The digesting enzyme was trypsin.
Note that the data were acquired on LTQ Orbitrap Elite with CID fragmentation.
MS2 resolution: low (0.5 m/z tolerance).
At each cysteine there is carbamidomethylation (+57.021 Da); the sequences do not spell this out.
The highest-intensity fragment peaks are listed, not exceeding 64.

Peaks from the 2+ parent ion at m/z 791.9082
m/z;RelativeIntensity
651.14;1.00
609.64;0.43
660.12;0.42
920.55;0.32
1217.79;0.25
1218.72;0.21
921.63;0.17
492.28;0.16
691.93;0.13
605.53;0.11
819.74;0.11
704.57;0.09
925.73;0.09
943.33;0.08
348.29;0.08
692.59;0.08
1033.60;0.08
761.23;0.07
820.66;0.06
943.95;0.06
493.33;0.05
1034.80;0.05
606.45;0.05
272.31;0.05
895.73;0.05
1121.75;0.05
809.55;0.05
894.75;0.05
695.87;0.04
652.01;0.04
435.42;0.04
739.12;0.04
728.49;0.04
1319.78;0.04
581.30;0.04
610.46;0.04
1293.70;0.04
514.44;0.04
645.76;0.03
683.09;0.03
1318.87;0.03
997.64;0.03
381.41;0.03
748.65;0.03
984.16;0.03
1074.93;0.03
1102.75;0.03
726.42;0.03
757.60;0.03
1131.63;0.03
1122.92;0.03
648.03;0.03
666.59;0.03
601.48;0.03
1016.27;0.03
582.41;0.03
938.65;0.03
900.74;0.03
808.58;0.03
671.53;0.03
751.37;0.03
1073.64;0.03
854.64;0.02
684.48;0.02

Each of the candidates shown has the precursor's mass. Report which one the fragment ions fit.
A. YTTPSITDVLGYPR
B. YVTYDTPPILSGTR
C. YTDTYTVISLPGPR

Answer: A

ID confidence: 0.99
Matched peaks: {"272.31": "y2", "492.28": "y4", "605.53": "y5", "704.57": "y6", "819.74": "y7", "920.55": "y8", "1033.60": "y9", "1217.79": "y11", "609.64": "y11²⁺", "1318.87": "y12", "660.12": "y12²⁺", "1102.75": "y10-H2O", "651.14": "y12-H2O²⁺", "348.29": "b3-H2O", "1073.64": "b10-H2O", "1293.70": "b12-H2O", "493.33": "y4 iso1", "606.45": "y5 iso1", "820.66": "y7 iso1", "921.63": "y8 iso1", "1218.72": "y11 iso1"}